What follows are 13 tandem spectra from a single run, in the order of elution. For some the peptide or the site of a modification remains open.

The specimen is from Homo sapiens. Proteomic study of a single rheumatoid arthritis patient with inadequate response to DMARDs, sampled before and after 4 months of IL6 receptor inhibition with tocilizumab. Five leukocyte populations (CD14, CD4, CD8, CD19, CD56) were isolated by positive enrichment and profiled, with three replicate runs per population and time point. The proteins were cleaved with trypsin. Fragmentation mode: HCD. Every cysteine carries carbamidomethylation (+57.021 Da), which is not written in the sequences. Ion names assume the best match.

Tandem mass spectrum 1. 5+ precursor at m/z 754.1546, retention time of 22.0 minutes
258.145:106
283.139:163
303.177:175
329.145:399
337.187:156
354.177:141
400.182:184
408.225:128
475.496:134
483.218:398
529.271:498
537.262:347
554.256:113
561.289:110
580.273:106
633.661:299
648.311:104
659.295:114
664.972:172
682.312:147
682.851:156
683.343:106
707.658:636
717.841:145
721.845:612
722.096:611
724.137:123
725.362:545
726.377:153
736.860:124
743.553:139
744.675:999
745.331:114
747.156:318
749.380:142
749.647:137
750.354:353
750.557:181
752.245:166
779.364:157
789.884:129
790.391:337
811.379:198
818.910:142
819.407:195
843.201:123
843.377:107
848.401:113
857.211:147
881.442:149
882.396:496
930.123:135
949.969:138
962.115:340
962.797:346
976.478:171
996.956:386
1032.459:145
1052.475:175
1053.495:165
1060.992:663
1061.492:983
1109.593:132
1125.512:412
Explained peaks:
| m/z | ion |
|---|---|
| 303.177 | y2 +QR |
| 529.271 | y4 +PE |
| 881.442 | y7 +KSH |
| 725.362 | y12++ |
| 789.884 | y13++ +E |
| 996.956 | y17++ |
| 664.972 | y17+++ |
| 1032.459 | y18++ +A |
| 1060.992 | y19++ +G |
| 707.658 | y19+++ |
| 750.354 | y20+++ +Q |
| 962.115 | y27+++ |
| 329.145 | b3 +AQE |
| 400.182 | b4 +A |
| 554.256 | b6 +PG |
| 682.312 | b7 +Q |
| 882.396 | b9 +AE |
| 648.311 | y5-H2O |
| 1052.475 | y19-NH3++ |
| 750.557 | p-NH3^5 |
| 283.139 | int(PGQ) |
| 337.187 | int(PPAA) |
| 354.177 | int(APGQ) |
| 408.225 | int(PPAAA) |
| 483.218 | int(PGQAE) |
| 537.262 | int(PPAAAE) |
| 580.273 | int(PGQAEP) |
| 790.391 | y13++ isotope |
| 1061.492 | y19++ isotope |
Peptide matches: {"AQEAPGQAEPPAAAEVQGAGNENEPREADKSHPEQR isolated at M+1": "85%", "AQEAPGQAEPPAAAEVQ(deam)GAGNENEPREADKSHPEQR": "5%"}
The 1 Da shift has two readings: isotope or deamidation.
Cleavages seen: 14 of 35
Organism: Homo sapiens

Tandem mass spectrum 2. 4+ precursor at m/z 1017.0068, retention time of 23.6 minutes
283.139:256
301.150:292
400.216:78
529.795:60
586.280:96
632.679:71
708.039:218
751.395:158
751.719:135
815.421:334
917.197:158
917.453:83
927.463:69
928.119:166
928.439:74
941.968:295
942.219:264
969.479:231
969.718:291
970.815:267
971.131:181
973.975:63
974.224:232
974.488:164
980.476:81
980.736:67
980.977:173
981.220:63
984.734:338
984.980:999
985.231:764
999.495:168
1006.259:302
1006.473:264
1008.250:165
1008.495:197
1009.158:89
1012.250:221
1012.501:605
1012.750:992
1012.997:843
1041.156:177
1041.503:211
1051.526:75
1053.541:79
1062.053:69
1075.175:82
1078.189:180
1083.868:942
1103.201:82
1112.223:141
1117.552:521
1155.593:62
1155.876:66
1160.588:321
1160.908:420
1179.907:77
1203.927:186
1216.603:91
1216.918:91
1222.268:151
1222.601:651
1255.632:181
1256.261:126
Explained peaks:
| m/z | ion |
|---|---|
| 632.679 | y16+++ |
| 708.039 | y18+++ +PE |
| 927.463 | y24+++ |
| 1051.526 | y27+++ +KDE |
| 1083.868 | y28+++ +P |
| 1117.552 | y29+++ +T |
| 1222.268 | y32+++ +GEK |
| 301.150 | b3 +ATQ |
| 400.216 | b4 +V |
| 586.280 | b6 +GE |
| 815.421 | b8 +KT |
| 1155.593 | b11 +PKD |
| 1255.632 | y10-H2O |
| 283.139 | b3-H2O |
| 1012.250 | p-H2O++++ |
| 1012.501 | p-NH3++++ |
| 1012.750 | p-NH3++++ isotope |
| 1012.997 | p-NH3++++ 2nd isotope |
| 1222.601 | y32+++ isotope |
Peptide matches: {"ATQVGEKTPKDESANQEEPEARVPAQSESVRRPWEK isolated at M+1": "80%", "ATQVGEKTPKDESANQEEPEARVPAQ(deam)SESVRRPWEK": "5%", "another sequence or form": "15%"}
Organism: Homo sapiens

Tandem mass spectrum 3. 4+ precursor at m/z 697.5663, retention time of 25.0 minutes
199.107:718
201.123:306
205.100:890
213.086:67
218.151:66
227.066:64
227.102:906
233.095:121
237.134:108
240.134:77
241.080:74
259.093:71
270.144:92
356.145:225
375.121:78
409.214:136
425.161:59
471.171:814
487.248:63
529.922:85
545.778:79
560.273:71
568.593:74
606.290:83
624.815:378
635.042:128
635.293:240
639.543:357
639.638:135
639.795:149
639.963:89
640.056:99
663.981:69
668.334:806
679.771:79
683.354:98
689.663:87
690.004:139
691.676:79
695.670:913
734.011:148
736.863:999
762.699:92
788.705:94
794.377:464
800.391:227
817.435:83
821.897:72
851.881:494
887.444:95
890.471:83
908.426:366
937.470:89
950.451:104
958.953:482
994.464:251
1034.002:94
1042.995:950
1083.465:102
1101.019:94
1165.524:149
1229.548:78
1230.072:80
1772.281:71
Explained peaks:
| m/z | ion |
|---|---|
| 817.435 | y7 |
| 409.214 | y7++ |
| 545.778 | y10++ +TAT |
| 624.815 | y12++ +GT |
| 668.334 | y13++ +S |
| 736.863 | y14++ +H |
| 794.377 | y15++ +D |
| 529.922 | y15+++ |
| 851.881 | y16++ +D |
| 908.426 | y17++ +L |
| 958.953 | y18++ +T |
| 639.638 | y18+++ |
| 994.464 | y19++ +A |
| 1042.995 | y20++ +P |
| 695.670 | y20+++ |
| 734.011 | y21+++ +D |
| 1229.548 | y23++ +EE |
| 639.543 | y24++++ +P |
| 233.095 | b2 +TM |
| 800.391 | y7-NH3 |
| 950.451 | y18-NH3++ |
| 1034.002 | y20-H2O++ |
| 205.100 | a2 |
| 199.107 | int(TP) |
| 213.086 | int(DP) |
| 227.102 | int(PE) |
| 241.080 | int(EE-H2O) |
| 259.093 | int(EE) |
| 270.144 | int(PAT) |
| 356.145 | int(PEE) |
| 471.171 | int(PEED) |
| 639.795 | y24++++ isotope |
Peptide matches: {"TMPEEDPATLDDHSGTTATPSNSRTR": "99%"}
Cleavages seen: 14 of 25
Organism: Homo sapiens

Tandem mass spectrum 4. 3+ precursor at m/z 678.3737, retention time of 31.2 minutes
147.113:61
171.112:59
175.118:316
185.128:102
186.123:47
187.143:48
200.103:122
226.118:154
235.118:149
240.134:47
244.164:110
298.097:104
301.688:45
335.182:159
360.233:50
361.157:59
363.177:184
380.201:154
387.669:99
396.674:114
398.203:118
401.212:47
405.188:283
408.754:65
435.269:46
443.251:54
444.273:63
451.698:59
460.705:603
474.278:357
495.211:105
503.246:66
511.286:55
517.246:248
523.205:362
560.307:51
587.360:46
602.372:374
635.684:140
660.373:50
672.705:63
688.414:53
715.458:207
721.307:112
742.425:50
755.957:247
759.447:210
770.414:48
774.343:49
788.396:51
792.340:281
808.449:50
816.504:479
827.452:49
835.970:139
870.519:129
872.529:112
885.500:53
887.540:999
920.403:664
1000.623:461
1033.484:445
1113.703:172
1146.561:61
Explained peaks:
| m/z | ion |
|---|---|
| 147.113 | y1 +K |
| 360.233 | y3 +GR |
| 474.278 | y4 +N |
| 602.372 | y5 +K |
| 301.688 | y5++ |
| 715.458 | y6 +L |
| 816.504 | y7 +T |
| 408.754 | y7++ |
| 887.540 | y8 +A |
| 444.273 | y8++ |
| 1000.623 | y9 +I |
| 1113.703 | y10 +L |
| 755.957 | y14++ |
| 835.970 | y15++ +C |
| 635.684 | y17+++ +PH |
| 226.118 | b3 +AGP |
| 363.177 | b4 +H |
| 523.205 | b5 +C |
| 721.307 | b7 +PT |
| 361.157 | b7++ |
| 792.340 | b8 +A |
| 396.674 | b8++ |
| 920.403 | b9 +Q |
| 460.705 | b9++ |
| 1033.484 | b10 +L |
| 517.246 | b10++ |
| 1146.561 | b11 +I |
| 870.519 | y8-NH3 |
| 435.269 | y8-H2O++ |
| 827.452 | y15-NH3++ |
| 774.343 | b8-H2O |
| 387.669 | b8-H2O++ |
| 451.698 | b9-H2O++ |
| 335.182 | a4 |
| 495.211 | a5 |
| 672.705 | p-NH3+++ |
| 185.128 | int(IA) |
| 200.103 | int(AQ) |
| 235.118 | int(PH) |
| 298.097 | int(HC) |
| 398.203 | int(PTAQ) |
| 511.286 | int(PTAQL) |
Peptide matches: {"AGPHCPTAQLIATLKNGRK": "99%"}
Cleavages seen: 15 of 18

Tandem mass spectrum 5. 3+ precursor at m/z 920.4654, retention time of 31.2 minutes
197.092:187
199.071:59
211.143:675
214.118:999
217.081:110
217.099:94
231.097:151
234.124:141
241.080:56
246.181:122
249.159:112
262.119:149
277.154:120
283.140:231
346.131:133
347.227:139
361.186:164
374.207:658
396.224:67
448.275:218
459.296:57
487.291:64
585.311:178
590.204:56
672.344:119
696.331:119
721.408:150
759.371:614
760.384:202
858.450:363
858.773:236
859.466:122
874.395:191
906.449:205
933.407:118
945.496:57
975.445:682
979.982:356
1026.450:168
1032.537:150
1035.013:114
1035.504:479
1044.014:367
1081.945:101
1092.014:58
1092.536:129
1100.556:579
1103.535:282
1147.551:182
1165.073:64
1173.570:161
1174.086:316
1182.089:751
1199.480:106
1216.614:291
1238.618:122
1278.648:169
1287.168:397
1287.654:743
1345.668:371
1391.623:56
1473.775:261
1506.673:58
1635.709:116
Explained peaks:
| m/z | ion |
|---|---|
| 585.311 | y5 |
| 672.344 | y6 +S |
| 759.371 | y7 +S |
| 874.395 | y8 +D |
| 975.445 | y9 +T |
| 1103.535 | y10 +K |
| 1216.614 | y11 +L |
| 1345.668 | y12 +E |
| 1473.775 | y13 +K |
| 906.449 | y16++ +SNH |
| 979.982 | y17++ +F |
| 1100.556 | y19++ +IQ |
| 1182.089 | y20++ +Y |
| 1238.618 | y21++ +I |
| 1287.168 | y22++ +P |
| 283.140 | b3 +GQP |
| 396.224 | b4 +I |
| 1044.014 | b18++ |
| 1173.570 | y20-NH3++ |
| 1278.648 | y22-NH3++ |
| 1035.013 | b18-H2O++ |
| 1035.504 | b18-NH3++ |
| 199.071 | int(TD-H2O) |
| 211.143 | int(PI) |
| 217.081 | int(TD) |
| 249.159 | int(IY-CO) |
| 277.154 | int(IY) |
| 374.207 | int(PIY) |
| 487.291 | int(PIYI) |
Peptide matches: {"GQPIYIQFSNHKELKTDSSPNQAR isolated at M+1": "90%"}
Cleavages seen: 15 of 23
Organism: Homo sapiens

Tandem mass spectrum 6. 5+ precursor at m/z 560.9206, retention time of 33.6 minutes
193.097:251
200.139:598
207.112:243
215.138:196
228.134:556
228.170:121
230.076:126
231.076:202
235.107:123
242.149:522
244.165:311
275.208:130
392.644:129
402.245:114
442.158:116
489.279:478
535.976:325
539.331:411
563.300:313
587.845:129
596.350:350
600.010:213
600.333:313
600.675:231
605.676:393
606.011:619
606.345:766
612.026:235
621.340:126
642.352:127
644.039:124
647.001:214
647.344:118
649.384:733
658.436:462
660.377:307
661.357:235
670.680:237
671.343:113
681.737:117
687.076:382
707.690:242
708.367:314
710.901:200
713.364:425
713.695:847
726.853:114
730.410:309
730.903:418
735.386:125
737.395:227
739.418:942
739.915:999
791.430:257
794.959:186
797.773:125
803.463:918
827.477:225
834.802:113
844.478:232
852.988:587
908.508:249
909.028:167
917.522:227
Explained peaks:
| m/z | ion |
|---|---|
| 275.208 | y2 +KK |
| 658.436 | y5 +LNR |
| 539.331 | y9++ |
| 596.350 | y10++ +N |
| 660.377 | y12++ +GA |
| 710.901 | y13++ +T |
| 739.418 | y14++ +G |
| 803.463 | y15++ +K |
| 535.976 | y15+++ |
| 852.988 | y16++ +V |
| 649.384 | y18+++ +LQ |
| 687.076 | y19+++ +L |
| 587.845 | y10-NH3++ |
| 730.410 | y14-H2O++ |
| 730.903 | y14-NH3++ |
| 794.959 | y15-NH3++ |
| 844.478 | y16-NH3++ |
| 908.508 | y17-NH3++ |
| 739.915 | y14++ isotope |
Peptide matches: {"ALVQNDTLLQVKGTGANGSFKLNRKK": "90%"}
Cleavages seen: 11 of 25
Organism: Homo sapiens

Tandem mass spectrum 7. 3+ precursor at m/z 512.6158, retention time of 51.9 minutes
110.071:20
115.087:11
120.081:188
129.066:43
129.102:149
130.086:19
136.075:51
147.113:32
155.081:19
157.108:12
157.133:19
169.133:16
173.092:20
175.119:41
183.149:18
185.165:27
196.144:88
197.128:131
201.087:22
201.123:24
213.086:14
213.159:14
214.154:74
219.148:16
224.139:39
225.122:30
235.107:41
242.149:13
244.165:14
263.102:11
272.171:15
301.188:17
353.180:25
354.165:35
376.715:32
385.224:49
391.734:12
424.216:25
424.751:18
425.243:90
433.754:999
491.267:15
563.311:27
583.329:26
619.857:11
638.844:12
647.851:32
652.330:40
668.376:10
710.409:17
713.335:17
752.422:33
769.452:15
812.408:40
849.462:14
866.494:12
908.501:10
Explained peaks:
| m/z | ion |
|---|---|
| 175.119 | y1 +R |
| 272.171 | y2 +P |
| 769.452 | y6 |
| 385.224 | y6++ |
| 866.494 | y7 +P |
| 433.754 | y7++ |
| 491.267 | y8++ +D |
| 583.329 | y10++ +AL |
| 647.851 | y11++ +E |
| 242.149 | b2 +QI |
| 157.108 | y1-H2O |
| 752.422 | y6-NH3 |
| 376.715 | y6-NH3++ |
| 425.243 | y7-NH3++ |
| 638.844 | y11-H2O++ |
| 224.139 | b2-H2O |
| 225.122 | b2-NH3 |
| 353.180 | b3-H2O |
| 354.165 | b3-NH3 |
| 424.216 | b4-H2O |
| 652.330 | b6-H2O |
| 214.154 | a2 |
| 173.092 | int(EA-CO) |
| 201.087 | int(EA) |
| 213.086 | int(DP) |
Peptide matches: {"QIEALDPPMRLPR": "99%"}
Cleavages seen: 7 of 12
Organism: Homo sapiens

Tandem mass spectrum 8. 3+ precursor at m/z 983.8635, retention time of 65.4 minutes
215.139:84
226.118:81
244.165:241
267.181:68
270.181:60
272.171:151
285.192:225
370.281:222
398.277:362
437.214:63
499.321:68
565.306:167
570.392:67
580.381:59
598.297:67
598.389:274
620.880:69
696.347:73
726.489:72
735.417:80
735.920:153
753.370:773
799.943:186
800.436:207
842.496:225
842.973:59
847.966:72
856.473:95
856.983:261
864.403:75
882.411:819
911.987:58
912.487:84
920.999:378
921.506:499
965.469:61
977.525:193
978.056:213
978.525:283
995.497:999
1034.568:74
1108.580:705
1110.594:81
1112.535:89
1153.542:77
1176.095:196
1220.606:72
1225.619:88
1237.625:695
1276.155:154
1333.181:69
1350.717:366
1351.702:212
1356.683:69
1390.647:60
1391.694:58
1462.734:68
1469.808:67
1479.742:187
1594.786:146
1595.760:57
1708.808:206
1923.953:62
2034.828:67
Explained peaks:
| m/z | ion |
|---|---|
| 437.214 | y3 +FDR |
| 565.306 | y4 +K |
| 696.347 | y5 +M |
| 753.370 | y6 +G |
| 882.411 | y7 +E |
| 995.497 | y8 +I |
| 1108.580 | y9 +I |
| 1237.625 | y10 +E |
| 1350.717 | y11 +L |
| 1479.742 | y12 +E |
| 1594.786 | y13 +D |
| 1708.808 | y14 +N |
| 1176.095 | y20++ |
| 1225.619 | y21++ +V |
| 1276.155 | y22++ +T |
| 285.192 | b3 +KGV |
| 398.277 | b4 +I |
| 499.321 | b5 +T |
| 598.389 | b6 +V |
| 726.489 | b7 +K |
| 620.880 | b12++ |
| 1469.808 | b14 +ND |
| 735.417 | b14++ |
| 799.943 | b15++ +E |
| 856.473 | b16++ +L |
| 920.999 | b17++ +E |
| 864.403 | y7-H2O |
| 1220.606 | y10-NH3 |
| 1462.734 | y12-NH3 |
| 267.181 | b3-H2O |
| 580.381 | b6-H2O |
| 847.966 | b16-NH3++ |
| 911.987 | b17-H2O++ |
| 912.487 | b17-NH3++ |
| 370.281 | a4 |
| 570.392 | a6 |
| 977.525 | p-H2O+++ |
| 215.139 | int(IT) |
| 270.181 | int(GVI) |
| 735.920 | b14++ isotope |
| 921.506 | b17++ isotope |
Peptide matches: {"KGVITVKDGKTLNDELEIIEGMKFDR isolated at M+1": "90%"}
Cleavages seen: 17 of 25
Organism: Homo sapiens

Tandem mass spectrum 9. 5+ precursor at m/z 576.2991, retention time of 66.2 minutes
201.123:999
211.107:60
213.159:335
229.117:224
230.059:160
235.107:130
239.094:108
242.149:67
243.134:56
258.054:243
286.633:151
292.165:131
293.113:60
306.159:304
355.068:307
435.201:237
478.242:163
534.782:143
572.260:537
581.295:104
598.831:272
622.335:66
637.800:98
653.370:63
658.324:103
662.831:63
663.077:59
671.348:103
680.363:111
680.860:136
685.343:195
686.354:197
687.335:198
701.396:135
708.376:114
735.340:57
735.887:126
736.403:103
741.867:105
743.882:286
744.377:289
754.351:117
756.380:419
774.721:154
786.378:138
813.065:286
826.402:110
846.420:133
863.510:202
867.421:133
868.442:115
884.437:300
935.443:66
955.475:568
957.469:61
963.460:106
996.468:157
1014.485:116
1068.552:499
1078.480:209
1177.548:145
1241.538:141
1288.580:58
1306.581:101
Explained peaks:
| m/z | ion |
|---|---|
| 306.159 | y2 +MR |
| 435.201 | y3 +E |
| 572.260 | y4 +H |
| 286.633 | y4++ |
| 685.343 | y5 +L |
| 229.117 | y5+++ |
| 756.380 | y6 +A |
| 884.437 | y7 +Q |
| 955.475 | y8 +A |
| 478.242 | y8++ |
| 1068.552 | y9 +L |
| 534.782 | y9++ |
| 598.831 | y10++ +K |
| 680.363 | y11++ +Y |
| 774.721 | y19+++ |
| 813.065 | y20+++ +D |
| 213.159 | b2 +LV |
| 242.149 | int(QI) |
| 243.134 | int(IE) |
| 292.165 | int(YK) |
| 293.113 | int(EY) |
| 680.860 | y11++ isotope |
Peptide matches: {"LVEVDSGRQIEYEYKLAQALHEMR": "99%"}
Cleavages seen: 13 of 23
Organism: Homo sapiens

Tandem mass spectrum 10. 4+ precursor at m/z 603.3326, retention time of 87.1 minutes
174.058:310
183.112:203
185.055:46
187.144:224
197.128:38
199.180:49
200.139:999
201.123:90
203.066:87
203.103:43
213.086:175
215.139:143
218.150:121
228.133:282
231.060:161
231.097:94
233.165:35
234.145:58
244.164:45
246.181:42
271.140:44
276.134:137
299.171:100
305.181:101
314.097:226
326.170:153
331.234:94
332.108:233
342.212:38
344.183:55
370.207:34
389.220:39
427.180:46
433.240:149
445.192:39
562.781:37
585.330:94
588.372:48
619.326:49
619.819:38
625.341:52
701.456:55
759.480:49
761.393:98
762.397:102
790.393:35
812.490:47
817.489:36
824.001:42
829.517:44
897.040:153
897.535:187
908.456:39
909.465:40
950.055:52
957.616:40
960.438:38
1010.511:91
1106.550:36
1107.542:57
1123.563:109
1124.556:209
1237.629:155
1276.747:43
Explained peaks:
| m/z | ion |
|---|---|
| 218.150 | y2 +AK |
| 331.234 | y3 +L |
| 588.372 | y5 +EK |
| 701.456 | y6 +L |
| 829.517 | y7 +Q |
| 957.616 | y8 +K |
| 759.480 | y13++ |
| 897.040 | y15++ +FQ |
| 174.058 | b1 +(ac)-M |
| 200.139 | y2-H2O |
| 201.123 | y2-NH3 |
| 812.490 | y7-NH3 |
| 897.535 | y15++ isotope |
Peptide matches: {"(ac)-MDDTLFQLKFTAKQLEKLAK": "99%"}
Cleavages seen: 9 of 19
Organism: Homo sapiens

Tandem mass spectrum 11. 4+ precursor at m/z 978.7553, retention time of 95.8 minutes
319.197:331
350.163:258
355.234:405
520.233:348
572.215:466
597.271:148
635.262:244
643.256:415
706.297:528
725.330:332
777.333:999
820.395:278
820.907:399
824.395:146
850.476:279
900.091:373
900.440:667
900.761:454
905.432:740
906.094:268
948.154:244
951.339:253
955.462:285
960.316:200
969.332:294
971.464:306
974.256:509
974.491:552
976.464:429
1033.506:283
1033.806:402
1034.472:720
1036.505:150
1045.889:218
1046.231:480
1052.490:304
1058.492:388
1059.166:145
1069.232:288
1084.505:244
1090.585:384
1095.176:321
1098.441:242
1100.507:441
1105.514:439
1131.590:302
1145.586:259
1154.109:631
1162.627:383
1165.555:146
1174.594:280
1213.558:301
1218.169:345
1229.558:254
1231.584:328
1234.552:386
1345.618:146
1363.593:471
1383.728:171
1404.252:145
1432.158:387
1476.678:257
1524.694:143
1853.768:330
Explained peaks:
| m/z | ion |
|---|---|
| 520.233 | y4 |
| 635.262 | y5 +D |
| 706.297 | y6 +A |
| 777.333 | y7 +A |
| 905.432 | y8 +K |
| 1034.472 | y9 +E |
| 1105.514 | y10 +A |
| 1234.552 | y11 +E |
| 1363.593 | y12 +E |
| 1476.678 | y13 +L |
| 948.154 | y25+++ |
| 355.234 | b3 +IQL |
| 1154.109 | b20++ |
| 1218.169 | b21++ +K |
| 1069.232 | b28+++ |
| 1036.505 | y19-NH3++ |
| 824.395 | b7-NH3 |
| 1145.586 | b20-NH3++ |
| 974.256 | p-NH3++++ |
Peptide matches: {"IQLVEEELDRAQERLATALQKLEEAEKAADESER isolated at M+1": "90%"}
Cleavages seen: 13 of 33

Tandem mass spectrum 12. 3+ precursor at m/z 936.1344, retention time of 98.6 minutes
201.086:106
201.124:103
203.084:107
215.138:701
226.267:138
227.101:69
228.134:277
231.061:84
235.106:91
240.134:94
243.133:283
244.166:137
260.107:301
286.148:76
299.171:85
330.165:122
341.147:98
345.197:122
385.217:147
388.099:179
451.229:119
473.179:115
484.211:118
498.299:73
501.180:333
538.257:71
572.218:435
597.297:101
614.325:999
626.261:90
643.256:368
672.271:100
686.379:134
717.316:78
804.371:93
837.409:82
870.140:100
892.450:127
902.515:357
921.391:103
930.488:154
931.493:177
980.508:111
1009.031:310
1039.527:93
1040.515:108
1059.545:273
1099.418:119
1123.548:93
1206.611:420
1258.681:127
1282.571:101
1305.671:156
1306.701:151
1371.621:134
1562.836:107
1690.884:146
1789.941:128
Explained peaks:
| m/z | ion |
|---|---|
| 385.217 | y3 +HTK |
| 498.299 | y4 +L |
| 686.379 | y6 +TS |
| 930.488 | y8 +LM |
| 1059.545 | y9 +E |
| 1206.611 | y10 +F |
| 1305.671 | y11 +V |
| 1562.836 | y13 +EK |
| 1690.884 | y14 +Q |
| 1789.941 | y15 +V |
| 980.508 | y17++ +VA |
| 1009.031 | y18++ +G |
| 243.133 | b2 +IE |
| 643.256 | b6 |
| 215.138 | a2 |
| 330.165 | a3 |
| 228.134 | int(GVA) |
| 299.171 | int(AVQ) |
| 931.493 | y8 isotope |
Peptide matches: {"IEDGNNFGVAVQEKVFELMTSLHTK": "99%"}
Cleavages seen: 14 of 24
Organism: Homo sapiens

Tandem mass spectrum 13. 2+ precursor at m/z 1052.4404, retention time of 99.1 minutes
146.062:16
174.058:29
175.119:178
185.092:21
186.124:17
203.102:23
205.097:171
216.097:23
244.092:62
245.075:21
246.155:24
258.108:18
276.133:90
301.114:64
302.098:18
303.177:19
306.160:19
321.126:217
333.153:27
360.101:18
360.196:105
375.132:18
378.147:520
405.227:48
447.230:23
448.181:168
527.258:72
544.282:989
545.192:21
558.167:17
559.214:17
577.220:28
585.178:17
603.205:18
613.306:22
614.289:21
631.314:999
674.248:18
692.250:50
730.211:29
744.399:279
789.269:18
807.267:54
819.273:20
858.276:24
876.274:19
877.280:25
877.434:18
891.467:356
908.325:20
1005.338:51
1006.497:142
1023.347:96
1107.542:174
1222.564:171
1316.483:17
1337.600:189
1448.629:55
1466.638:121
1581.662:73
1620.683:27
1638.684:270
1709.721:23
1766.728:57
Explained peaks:
| m/z | ion |
|---|---|
| 175.119 | y1 +R |
| 246.155 | y2 +A |
| 303.177 | y3 +G |
| 360.196 | y4 +G |
| 447.230 | y5 +S |
| 544.282 | y6 +P |
| 631.314 | y7 +S |
| 744.399 | y8 +L |
| 891.467 | y9 +F |
| 1006.497 | y10 +D |
| 1107.542 | y11 +T |
| 1222.564 | y12 +D |
| 1337.600 | y13 +D |
| 1466.638 | y14 +E |
| 1581.662 | y15 +D |
| 1638.684 | y16 +G |
| 1709.721 | y17 +A |
| 1766.728 | y18 +G |
| 527.258 | y6-NH3 |
| 613.306 | y7-H2O |
| 614.289 | y7-NH3 |
| 1448.629 | y14-H2O |
| 1620.683 | y16-H2O |
| 185.092 | int(SP) |
| 205.097 | int(FG) |
| 244.092 | int(AGD) |
| 245.075 | int(DE) |
| 276.133 | int(FGA) |
| 301.114 | int(GAGD) |
| 302.098 | int(GDE) |
| 333.153 | int(FGAG) |
| 360.101 | int(DED) |
Peptide matches: {"(carb)-M(ox)FGAGDEDDTDFLSPSGGAR": "90%"}
Cleavages seen: 18 of 19
Organism: Homo sapiens